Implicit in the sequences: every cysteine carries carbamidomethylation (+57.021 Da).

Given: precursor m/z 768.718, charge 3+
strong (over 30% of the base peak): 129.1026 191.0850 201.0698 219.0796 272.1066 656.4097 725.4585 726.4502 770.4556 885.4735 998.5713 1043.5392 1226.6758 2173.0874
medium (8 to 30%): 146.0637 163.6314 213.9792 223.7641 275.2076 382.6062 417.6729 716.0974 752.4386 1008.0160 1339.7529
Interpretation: MSASEEDSKIDLLDNPANVKK
Confidence: 99%
Modified residues: none
Formula: C96H162N26O37S
Cleavages seen: 10 of 20
Residues the ladder does not order: S4-K9, D11-L12, P16-V19
Fragment ions:
* 129.1026 = y1-H2O
* 191.0850 = a2
* 201.0698 = b2-H2O
* 219.0796 = b2
* 272.1066 = b3-H2O
* 275.2076 = y2
* 656.4097 = y6
* 770.4556 = y7
* 885.4735 = y8
* 998.5713 = y9
* 1008.0160 = y18²⁺
* 1043.5392 = y19²⁺
* 1226.6758 = y11
* 1339.7529 = y12
* 2173.0874 = y20

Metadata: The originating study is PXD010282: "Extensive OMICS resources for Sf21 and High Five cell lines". Species listed for the study: Spodoptera frugiperda and Trichoplusia ni. Sample details: strain: High Five; material: cells; extract: tryptic peptides, high pH reversed-phase prefractionated; method: MaxQuant Andromeda peak list, HCD FTMS. The digest was prepared with trypsin. Peaks come from MaxQuant's processed lists, in which most multiply charged fragments are given as 1+.